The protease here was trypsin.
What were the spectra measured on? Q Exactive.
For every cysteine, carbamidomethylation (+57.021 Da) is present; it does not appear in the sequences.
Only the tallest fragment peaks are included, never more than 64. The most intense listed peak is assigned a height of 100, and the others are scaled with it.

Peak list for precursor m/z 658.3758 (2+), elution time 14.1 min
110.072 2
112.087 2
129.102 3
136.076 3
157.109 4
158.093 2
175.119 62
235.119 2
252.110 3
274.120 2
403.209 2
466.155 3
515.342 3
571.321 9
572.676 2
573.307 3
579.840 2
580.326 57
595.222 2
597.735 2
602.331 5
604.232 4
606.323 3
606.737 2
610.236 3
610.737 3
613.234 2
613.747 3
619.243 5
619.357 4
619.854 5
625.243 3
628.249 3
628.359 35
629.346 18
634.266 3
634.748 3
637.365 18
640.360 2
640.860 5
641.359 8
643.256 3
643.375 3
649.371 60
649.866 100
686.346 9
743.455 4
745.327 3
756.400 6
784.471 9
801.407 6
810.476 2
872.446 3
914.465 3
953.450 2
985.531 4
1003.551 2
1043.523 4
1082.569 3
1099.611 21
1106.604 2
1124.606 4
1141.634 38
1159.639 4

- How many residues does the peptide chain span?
  Number of residues: 11.

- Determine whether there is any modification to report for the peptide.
  Modifications to report: none.

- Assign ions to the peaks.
  175.119 (y(1)), 515.342 (y(4)), 743.455 (y(6)), 1159.639 (y(10)), 580.326 (y(10) 2+), 573.307 (b(5)), 801.407 (b(7)), 872.446 (b(8)), 985.531 (b(9)), 1141.634 (b(10)), 571.321 (b(10) 2+), 157.109 (y(1)-H2O), 158.093 (y(1)-NH3), 1124.606 (b(10)-NH3), 649.371 (p-H2O 2+), 649.866 (p-NH3 2+), 112.087 (Imm-R-NH3)

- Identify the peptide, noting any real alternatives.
  RLSSEVEALRR [0.95]

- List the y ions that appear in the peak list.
  y1, y4, y6 and y10.

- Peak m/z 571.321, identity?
  The signal at m/z 571.321 corresponds to b(10) 2+, namely the first 10 residues (RLSSEVEALR), charge 2+.